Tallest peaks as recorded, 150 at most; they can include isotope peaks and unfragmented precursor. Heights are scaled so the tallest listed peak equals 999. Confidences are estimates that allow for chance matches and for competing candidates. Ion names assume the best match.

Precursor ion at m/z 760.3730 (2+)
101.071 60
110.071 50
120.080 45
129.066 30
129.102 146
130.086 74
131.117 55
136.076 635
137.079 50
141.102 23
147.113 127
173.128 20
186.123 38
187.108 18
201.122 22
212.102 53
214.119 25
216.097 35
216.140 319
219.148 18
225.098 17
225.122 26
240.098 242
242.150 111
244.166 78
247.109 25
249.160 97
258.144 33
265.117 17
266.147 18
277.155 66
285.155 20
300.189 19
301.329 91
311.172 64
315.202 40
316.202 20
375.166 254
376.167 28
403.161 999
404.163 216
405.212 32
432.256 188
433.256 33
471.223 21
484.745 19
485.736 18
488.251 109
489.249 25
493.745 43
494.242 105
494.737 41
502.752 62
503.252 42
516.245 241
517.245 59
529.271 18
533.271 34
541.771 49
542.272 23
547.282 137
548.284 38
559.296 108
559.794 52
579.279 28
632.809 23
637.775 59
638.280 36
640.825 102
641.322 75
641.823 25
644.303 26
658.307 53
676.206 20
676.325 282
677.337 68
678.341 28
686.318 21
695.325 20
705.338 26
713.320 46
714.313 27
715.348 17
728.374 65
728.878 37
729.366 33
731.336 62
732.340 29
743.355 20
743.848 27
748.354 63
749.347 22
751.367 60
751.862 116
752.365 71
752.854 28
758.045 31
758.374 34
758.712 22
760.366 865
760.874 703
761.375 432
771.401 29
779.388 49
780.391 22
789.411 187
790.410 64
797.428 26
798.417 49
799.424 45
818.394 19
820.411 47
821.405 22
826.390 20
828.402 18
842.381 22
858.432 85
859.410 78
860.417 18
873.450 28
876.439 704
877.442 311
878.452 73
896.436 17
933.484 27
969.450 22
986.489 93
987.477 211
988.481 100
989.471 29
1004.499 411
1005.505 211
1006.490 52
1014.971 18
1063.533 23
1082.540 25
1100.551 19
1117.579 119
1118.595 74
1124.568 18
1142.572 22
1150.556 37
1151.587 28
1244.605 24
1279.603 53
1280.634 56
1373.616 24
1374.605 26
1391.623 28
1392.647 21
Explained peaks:
ion	m/z
y1 +K	147.113
y3 +RE	432.256
y4 +D	547.282
y5 +E	676.325
y6 +I	789.411
y7 +S	876.439
y8 +Q	1004.499
y8^2+	502.752
y9 +L	1117.579
y9^2+	559.296
y10^2+ +Y	640.825
b2 +[Gln->pyro-Glu]-QQ	240.098
b3 +Y	403.161
b4 +L	516.245
b5 +Q	644.303
b6 +S	731.336
y1-H2O	129.102
y1-NH3	130.086
y2-H2O	258.144
y4-H2O	529.271
y6-H2O	771.401
y7-H2O	858.432
y7-NH3	859.410
y8-H2O	986.489
y8-NH3	987.477
y8-H2O^2+	493.745
y8-NH3^2+	494.242
y9-NH3	1100.551
b6-H2O	713.320
b6-NH3	714.313
a2	212.102
a3	375.166
a4	488.251
parent-H2O^2+	751.367
parent-NH3^2+	751.862
parent^2+	760.366
internal-SI-CO	173.128
internal-SI	201.122
internal-QS	216.097
internal-LQ	242.150
internal-YL-CO	249.160
internal-YL	277.155
internal-QYL	405.212
internal-QYLQ	533.271
immonium Q	101.071
immonium Y	136.076
immonium Y 13C	137.079
a3 13C	376.167
b3 13C	404.163
y3 13C	433.256
y8^2+ 13C	503.252
b4 13C	517.245
y4 13C	548.284
y9^2+ 13C	559.794
y10^2+ 13C	641.322
y10^2+ 13C2	641.823
b6 13C	732.340
parent-NH3^2+ 13C	752.365
parent^2+ 13C	760.874
parent^2+ 13C2	761.375
y6 13C	790.410
y7-NH3 13C	860.417
y7 13C	877.442
y7 13C2	878.452
y8-NH3 13C	988.481
y8 13C	1005.505
Proposed peptide: [Gln->pyro-Glu]-QQYLQSIEDREK (0.99)
Elemental formula: C65H102N18O24
Share of listed intensity explained: 77%
Backbone bonds with an ion: 9 of 11
Source protein: Succinate dehydrogenase [ubiquinone] iron-sulfur subunit, mitochondrial (Sdhb, Q9CQA3)
Precursor neutral mass: 1518.731 Da
Residues whose order the peaks leave open: Q1-Q2, R10-E11

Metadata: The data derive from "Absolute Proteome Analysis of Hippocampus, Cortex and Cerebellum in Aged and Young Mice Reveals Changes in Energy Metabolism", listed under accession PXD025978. Sample organism: Mus musculus. Sample details: strain: C57BL/10J; extract: SDS lysate, MED FASP LysC and trypsin digest. The protease here was trypsin. Instrument: Q Exactive HF; fragmentation: HCD.